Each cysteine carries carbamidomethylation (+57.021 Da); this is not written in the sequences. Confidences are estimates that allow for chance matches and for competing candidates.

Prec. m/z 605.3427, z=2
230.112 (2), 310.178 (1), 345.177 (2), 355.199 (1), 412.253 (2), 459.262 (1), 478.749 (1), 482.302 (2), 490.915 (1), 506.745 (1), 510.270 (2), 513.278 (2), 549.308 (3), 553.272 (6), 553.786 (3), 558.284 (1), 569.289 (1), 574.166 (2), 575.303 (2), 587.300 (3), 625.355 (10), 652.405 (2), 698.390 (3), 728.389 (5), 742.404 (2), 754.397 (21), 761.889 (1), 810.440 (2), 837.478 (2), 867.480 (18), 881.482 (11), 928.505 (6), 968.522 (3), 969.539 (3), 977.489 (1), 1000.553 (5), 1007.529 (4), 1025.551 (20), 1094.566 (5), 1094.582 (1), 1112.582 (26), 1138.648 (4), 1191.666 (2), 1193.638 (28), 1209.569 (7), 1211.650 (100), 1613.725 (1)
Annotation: y(5)+ 558.284, y(7)+ +GI 728.389, y(8)+ +K[+72.0211] 928.505, y(10)+ +PI 1138.648, b(4)+ 482.302, b(6)+ +GI 652.405, b(8)+ +GQ 837.478, y(3)-H2O+ 355.199, b(9)-NH3++ 459.262
Possible identities:
* APIK[+72.0211]GIGQPEK | outside chance, 35%
* anything else | favoured, 65%

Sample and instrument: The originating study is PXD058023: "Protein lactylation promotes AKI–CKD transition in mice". Biological source: Mus musculus. Sample details: material: kidney. Peptides were generated by digestion with trypsin. The mass spectrometer used for acquisition was timsTOF Pro. Charge deconvolution was applied to those fragments whose charge was readable.